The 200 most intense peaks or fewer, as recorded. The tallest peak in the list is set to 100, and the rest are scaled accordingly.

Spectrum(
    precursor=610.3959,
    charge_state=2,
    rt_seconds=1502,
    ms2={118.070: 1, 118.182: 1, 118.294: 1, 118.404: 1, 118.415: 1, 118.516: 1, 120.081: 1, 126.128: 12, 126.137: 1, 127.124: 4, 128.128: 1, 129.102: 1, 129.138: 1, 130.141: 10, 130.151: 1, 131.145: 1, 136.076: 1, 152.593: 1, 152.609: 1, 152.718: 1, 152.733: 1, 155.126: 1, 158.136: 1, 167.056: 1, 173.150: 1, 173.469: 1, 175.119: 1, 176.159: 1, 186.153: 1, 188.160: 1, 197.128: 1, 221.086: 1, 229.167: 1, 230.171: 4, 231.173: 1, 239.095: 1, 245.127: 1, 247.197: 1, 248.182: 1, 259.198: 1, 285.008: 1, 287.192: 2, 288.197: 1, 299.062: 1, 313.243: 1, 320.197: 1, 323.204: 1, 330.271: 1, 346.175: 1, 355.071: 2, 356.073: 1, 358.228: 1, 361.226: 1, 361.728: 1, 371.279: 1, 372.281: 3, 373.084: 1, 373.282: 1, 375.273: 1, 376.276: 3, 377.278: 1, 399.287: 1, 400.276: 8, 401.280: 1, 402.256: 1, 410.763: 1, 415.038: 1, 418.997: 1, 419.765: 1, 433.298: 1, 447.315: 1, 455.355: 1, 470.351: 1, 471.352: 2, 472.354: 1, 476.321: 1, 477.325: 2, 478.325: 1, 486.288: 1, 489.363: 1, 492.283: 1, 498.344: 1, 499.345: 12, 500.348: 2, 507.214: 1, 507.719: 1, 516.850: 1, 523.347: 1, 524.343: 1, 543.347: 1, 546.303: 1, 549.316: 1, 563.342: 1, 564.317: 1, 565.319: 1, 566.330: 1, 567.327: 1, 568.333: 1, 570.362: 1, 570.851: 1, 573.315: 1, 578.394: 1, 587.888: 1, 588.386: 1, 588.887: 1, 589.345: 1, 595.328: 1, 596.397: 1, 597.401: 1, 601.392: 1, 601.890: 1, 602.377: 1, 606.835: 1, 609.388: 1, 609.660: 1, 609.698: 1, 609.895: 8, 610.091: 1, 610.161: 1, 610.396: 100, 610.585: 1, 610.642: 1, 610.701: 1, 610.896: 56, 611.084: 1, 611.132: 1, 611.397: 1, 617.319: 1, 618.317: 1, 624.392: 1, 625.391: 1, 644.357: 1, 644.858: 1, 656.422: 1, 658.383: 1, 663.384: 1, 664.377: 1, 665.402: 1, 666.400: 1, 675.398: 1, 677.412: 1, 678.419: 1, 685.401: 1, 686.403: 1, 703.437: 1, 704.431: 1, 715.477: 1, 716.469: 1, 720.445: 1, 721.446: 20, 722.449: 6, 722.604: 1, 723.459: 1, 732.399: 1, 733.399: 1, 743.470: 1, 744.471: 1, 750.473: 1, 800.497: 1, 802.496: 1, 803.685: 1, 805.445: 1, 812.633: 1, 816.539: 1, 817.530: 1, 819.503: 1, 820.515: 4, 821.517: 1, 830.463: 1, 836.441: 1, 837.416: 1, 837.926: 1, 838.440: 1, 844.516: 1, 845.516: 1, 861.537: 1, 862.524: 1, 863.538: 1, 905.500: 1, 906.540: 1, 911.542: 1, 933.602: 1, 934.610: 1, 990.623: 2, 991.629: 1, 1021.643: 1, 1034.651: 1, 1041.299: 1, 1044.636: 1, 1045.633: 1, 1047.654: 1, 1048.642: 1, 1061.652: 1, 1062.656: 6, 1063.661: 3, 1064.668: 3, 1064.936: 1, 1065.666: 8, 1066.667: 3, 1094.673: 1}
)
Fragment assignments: 376.276 [y1 +K(+229.16)] | 477.325 [y2 +T] | 624.392 [y3 +F] | 721.446 [y4 +P] | 361.226 [y4(2+)] | 820.515 [y5 +V] | 410.763 [y5(2+)] | 933.602 [y6 +I] | 287.192 [b1 +(+229.16)-G] | 400.276 [b2 +I] | 499.345 [b3 +V] | 596.397 [b4 +P] | 743.470 [b5 +F] | 844.516 [b6 +T] | 703.437 [y4-18] | 802.496 [y5-18] | 578.394 [b4-18] | 259.198 [a1] | 372.281 [a2] | 471.352 [a3] | 715.477 [a5] | 601.392 [precursor-18(2+)] | 610.396 [precursor(2+)] | 197.128 [int(VP)] | 245.127 [int(PF)] | 346.175 [int(PFT)] | 120.081 [imm(F)] | 230.171 [whole tag] | 126.128 [reporter] | 126.137 [reporter] | 127.124 [reporter] | 128.128 [reporter] | 129.138 [reporter] | 130.141 [reporter] | 131.145 [reporter] | 231.173 [whole tag isotope] | 288.197 [b1 isotope] | 361.728 [y4(2+) isotope] | 373.282 [a2 isotope] | 377.278 [y1 isotope] | 401.280 [b2 isotope] | 472.354 [a3 isotope] | 478.325 [y2 isotope] | 500.348 [b3 isotope] | 597.401 [b4 isotope] | 601.890 [precursor-18(2+) isotope] | 625.391 [y3 isotope] | 722.449 [y4 isotope] | 723.459 [y4 2nd isotope] | 744.471 [b5 isotope] | 821.517 [y5 isotope] | 845.516 [b6 isotope] | 934.610 [y6 isotope]
Ranked matches:
* (+229.16)-GIVPFTK(+229.16) 0.99
Formula: C53[13C]8H100N10[15N]2O13; Matched intensity: 64%; Cleavages seen: 6 of 6; From protein: RNA helicase (CHLRE_06g298650v5, A0A2K3DQS2); Location: 121-127; Organism: Chlamydomonas reinhardtii; Order not fixed by the main ion series: none

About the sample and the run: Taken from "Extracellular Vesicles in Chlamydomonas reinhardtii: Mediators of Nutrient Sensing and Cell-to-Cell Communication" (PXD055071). The analysed material came from Chlamydomonas reinhardtii. The sample: material: extracellular vesicles from culture medium. Proteins were proteolysed with trypsin. Run on Orbitrap Fusion, fragmented with HCD.